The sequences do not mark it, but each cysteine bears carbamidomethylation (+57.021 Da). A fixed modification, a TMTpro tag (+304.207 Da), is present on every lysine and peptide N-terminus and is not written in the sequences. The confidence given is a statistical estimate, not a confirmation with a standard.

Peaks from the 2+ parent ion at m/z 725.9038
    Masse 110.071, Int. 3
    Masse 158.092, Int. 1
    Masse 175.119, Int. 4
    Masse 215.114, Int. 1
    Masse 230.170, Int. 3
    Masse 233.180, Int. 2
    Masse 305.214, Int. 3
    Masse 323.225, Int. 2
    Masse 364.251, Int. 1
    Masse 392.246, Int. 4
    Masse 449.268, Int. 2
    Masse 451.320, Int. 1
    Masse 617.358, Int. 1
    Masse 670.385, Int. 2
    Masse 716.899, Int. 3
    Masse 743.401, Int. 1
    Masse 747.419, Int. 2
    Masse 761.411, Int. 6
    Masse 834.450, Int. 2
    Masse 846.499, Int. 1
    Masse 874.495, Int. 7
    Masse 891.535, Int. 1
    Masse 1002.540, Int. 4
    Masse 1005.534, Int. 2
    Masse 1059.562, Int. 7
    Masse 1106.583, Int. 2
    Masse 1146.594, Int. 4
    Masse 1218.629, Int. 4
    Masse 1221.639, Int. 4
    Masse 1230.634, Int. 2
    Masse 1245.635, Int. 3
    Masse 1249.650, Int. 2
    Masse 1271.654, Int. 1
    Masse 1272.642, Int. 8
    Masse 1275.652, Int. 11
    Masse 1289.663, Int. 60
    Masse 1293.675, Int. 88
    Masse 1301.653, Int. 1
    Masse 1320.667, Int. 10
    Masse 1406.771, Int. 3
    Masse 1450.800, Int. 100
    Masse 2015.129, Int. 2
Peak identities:
175.12 → y1
747.42 → y7
834.45 → y8
1002.54 → y10
1059.56 → y11
392.25 → b1
449.27 → b2
617.36 → b4
761.41 → b6
874.50 → b7
1005.53 → b8
1106.58 → b9
158.09 → y1-NH3
215.11 → y2-NH3
743.40 → b6-H2O
364.25 → a1
846.50 → a7
716.90 → precursor-H2O^2+
1450.80 → precursor
305.21 → whole tag
Potential peptides:
#1 SGPASGLMTLGR	90%
Error: -0.3 ppm
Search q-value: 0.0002
Source protein: Disks large-associated protein 4 (Dlgap4, P97839)
Order taken from the database: P3-A4, L10-G11

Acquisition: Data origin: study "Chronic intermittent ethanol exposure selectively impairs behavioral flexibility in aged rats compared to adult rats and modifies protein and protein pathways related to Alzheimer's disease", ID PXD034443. Origin (species): Rattus norvegicus. Conditions of this sample: material: hippocampus; time: aged (70 weeks old at start); tmt mix: ethanol gavage and water gavage rats; fraction: 10. The enzyme used for digestion was trypsin. The instrument in this experiment was Q Exactive HF.